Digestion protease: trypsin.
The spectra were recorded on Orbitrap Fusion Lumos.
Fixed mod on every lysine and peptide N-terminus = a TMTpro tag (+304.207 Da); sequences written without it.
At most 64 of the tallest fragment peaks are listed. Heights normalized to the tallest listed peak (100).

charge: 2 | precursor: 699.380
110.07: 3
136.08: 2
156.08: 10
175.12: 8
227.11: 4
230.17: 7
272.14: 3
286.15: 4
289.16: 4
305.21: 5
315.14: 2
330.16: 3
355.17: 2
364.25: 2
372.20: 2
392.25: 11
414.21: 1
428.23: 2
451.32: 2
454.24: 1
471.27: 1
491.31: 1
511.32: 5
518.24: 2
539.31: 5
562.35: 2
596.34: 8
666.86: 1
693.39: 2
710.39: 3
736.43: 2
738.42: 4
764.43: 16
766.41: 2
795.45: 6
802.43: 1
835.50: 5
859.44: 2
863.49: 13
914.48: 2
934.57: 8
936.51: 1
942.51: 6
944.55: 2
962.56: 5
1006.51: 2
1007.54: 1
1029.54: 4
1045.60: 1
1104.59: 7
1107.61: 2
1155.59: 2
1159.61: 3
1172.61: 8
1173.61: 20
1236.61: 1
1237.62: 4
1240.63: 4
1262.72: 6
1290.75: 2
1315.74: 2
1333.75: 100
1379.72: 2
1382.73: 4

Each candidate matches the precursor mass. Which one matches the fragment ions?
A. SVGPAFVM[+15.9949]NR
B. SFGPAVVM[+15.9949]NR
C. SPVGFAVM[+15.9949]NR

SFGPAVVM[+15.9949]NR, option B.

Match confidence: 99%
Peaks accounted for: [(175.12, "y1"), (272.14, "y2-NH3"), (289.16, "y2"), (305.21, "intact tag"), (364.25, "a1"), (372.20, "y3-CH4SO"), (392.25, "b1"), (471.27, "y4-CH4SO"), (511.32, "a2"), (518.24, "y4-NH3"), (539.31, "b2"), (596.34, "b3"), (693.39, "b4"), (736.43, "a5"), (738.42, "y7-CH4SO"), (764.43, "b5"), (795.45, "y8-CH4SO"), (802.43, "y7"), (835.50, "a6"), (859.44, "y8"), (863.49, "b6"), (934.57, "a7"), (942.51, "y9-CH4SO"), (944.55, "b7-H2O"), (962.56, "b7"), (1006.51, "y9"), (1045.60, "b8-CH4SO")]